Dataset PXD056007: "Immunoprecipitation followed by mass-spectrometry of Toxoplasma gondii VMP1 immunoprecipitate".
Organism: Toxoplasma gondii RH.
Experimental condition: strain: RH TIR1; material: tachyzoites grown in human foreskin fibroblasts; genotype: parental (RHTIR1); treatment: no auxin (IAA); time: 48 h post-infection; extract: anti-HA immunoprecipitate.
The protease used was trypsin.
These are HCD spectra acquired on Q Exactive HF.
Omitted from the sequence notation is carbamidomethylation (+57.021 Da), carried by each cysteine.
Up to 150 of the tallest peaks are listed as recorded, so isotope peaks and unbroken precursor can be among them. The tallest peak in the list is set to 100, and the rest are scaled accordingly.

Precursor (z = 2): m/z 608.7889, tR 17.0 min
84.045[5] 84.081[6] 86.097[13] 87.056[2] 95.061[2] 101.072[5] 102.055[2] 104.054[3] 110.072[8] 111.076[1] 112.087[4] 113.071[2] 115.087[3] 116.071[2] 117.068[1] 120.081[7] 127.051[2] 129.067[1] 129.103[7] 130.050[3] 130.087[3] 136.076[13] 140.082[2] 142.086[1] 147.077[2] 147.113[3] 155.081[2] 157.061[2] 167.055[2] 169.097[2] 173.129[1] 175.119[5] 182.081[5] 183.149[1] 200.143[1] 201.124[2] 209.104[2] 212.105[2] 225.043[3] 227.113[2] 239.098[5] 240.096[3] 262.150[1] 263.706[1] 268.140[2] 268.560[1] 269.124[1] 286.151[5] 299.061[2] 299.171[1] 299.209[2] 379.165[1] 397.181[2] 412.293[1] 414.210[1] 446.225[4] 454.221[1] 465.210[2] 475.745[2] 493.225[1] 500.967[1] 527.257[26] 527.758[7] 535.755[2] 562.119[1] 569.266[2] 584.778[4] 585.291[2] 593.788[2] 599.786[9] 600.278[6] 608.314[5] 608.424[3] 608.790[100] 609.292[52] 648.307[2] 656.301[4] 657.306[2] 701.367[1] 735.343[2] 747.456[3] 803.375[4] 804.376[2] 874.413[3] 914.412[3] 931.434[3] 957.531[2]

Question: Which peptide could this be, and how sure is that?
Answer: ERM[+15.9949]KSSSYGR 98%

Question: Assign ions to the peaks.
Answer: 84.045 -> imm E-H2O; 84.081 -> imm K-NH3; 102.055 -> a1; 104.054 -> imm M; 112.087 -> imm R-NH3; 136.076 -> imm Y; 175.119 -> y1; 268.140 -> b2-H2O; 269.124 -> b2-NH3; 286.151 -> b2; 465.210 -> y4-NH3; 493.225 -> b8 2+; 535.755 -> y9-NH3 2+; 569.266 -> y5; 599.786 -> parent-H2O 2+; 600.278 -> parent-NH3 2+; 608.790 -> parent 2+; 609.292 -> parent 2+ isotope; 648.307 -> b5; 656.301 -> y6; 657.306 -> y6 isotope; 735.343 -> b6; 914.412 -> y8-NH3; 931.434 -> y8